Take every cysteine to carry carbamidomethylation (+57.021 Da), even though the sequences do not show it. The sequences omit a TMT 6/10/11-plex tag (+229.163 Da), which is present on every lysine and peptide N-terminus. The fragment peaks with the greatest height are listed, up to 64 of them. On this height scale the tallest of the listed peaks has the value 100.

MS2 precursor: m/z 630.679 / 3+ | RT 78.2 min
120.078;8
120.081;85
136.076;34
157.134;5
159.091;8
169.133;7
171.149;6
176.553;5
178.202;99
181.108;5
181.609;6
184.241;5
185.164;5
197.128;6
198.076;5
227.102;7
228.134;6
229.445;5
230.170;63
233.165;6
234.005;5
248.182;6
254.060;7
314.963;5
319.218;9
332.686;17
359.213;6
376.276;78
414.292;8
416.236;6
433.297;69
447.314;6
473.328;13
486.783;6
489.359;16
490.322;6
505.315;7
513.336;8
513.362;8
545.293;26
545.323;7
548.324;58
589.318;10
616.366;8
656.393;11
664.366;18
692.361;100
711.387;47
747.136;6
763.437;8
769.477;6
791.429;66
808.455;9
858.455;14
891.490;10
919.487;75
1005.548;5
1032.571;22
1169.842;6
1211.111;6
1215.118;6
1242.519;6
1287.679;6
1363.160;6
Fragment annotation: 376.276 [y1+ +K]; 433.297 [y2+ +G]; 548.324 [y3+ +N[Deamidated]]; 711.387 [y4+ +Y]; 858.455 [y5+ +F]; 359.213 [b1+ +E]; 545.293 [b2+ +W]; 692.361 [b3+ +F]; 791.429 [b4+ +V]; 919.487 [b5+ +Q]; 1032.571 [b6+ +L]; 664.366 [a3+]; 763.437 [a4+]; 891.490 [a5+]; 228.134 [int VQ]; 120.081 [imm(F)]; 136.076 [imm(Y)]; 159.091 [imm(W)]; 230.170 [intact tag]
Ranked matches:
* EWFVQLFYN[Deamidated]GK (99%)
PTMs: deamidation on N9
Molecular formula: C87[13C]8H134N16[15N]2O22
Backbone bonds with an ion: 10 of 10
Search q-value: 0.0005
Protein: Lysophosphatidic acid phosphatase type 6 (Acp6, Q8BP40)
Organism: Mus musculus
Order taken from the database: none

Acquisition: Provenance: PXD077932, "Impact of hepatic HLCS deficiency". The sample derives from Mus musculus. For digestion, trypsin was used. MS instrument: Orbitrap Fusion Lumos | fragmentation: HCD.